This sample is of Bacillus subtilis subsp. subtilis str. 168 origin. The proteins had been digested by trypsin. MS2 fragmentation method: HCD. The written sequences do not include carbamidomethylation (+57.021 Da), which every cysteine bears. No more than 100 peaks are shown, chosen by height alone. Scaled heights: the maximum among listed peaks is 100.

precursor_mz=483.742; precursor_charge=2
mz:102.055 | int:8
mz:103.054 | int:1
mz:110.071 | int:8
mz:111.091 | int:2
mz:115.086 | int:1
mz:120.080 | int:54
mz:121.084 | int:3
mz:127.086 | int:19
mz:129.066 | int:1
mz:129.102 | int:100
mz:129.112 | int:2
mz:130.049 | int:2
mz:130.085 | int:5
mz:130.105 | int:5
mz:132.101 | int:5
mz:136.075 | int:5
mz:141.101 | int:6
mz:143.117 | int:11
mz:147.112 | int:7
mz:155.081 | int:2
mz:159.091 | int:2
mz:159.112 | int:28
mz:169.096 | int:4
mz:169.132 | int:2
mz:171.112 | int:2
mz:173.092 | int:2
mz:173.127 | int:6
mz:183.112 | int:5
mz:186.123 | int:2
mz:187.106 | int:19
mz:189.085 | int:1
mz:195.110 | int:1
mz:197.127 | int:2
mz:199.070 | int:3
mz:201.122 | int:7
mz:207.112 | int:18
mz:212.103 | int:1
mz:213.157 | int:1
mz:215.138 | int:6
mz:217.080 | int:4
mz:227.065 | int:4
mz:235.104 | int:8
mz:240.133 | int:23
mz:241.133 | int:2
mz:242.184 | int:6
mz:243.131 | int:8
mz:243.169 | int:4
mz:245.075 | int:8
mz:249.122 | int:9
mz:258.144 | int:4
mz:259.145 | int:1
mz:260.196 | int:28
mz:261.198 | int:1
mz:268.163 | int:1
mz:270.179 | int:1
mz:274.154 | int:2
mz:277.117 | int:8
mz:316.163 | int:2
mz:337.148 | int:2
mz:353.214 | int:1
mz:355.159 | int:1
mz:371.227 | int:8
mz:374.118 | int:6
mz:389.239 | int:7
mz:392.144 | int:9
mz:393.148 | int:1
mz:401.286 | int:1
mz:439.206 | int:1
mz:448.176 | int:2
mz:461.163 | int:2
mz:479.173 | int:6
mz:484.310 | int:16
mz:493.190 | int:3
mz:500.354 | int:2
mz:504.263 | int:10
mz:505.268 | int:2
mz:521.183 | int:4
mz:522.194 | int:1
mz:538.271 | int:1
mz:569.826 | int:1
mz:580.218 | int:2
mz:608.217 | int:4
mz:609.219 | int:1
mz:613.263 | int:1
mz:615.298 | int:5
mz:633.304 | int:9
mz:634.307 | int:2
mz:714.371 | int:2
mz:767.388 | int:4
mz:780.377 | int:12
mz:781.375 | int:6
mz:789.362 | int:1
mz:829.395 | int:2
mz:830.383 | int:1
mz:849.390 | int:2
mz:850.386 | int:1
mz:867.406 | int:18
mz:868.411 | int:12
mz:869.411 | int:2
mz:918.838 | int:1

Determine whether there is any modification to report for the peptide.
No modification to report.

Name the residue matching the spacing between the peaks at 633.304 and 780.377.
Observed 147.073, residue mass 147.068, matched to phenylalanine (F).

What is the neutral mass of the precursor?
First m/z − 1.00728, then × 2: 965.469 Da.

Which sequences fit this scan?
1. VSFEDEKL | 0.99

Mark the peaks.
132.101 y1, 260.196 y2, 389.239 y3, 504.263 y4, 633.304 y5, 780.377 y6, 867.406 y7, 187.106 b2, 242.184 y2-H2O, 243.169 y2-NH3, 371.227 y3-H2O, 615.298 y5-H2O, 849.390 y7-H2O, 169.096 b2-H2O, 316.163 b3-H2O, 159.112 a2, 374.118 int(EDE), 392.144 int(FED), 479.173 int(SFED), 521.183 int(FEDE), 102.055 imm. E, 120.080 imm. F, 121.084 imm. F M+1, 261.198 y2 M+1, 393.148 int(FED) M+1, 505.268 y4 M+1, 634.307 y5 M+1, 781.375 y6 M+1, 850.386 y7-H2O M+1, 868.411 y7 M+1, 869.411 y7 M+2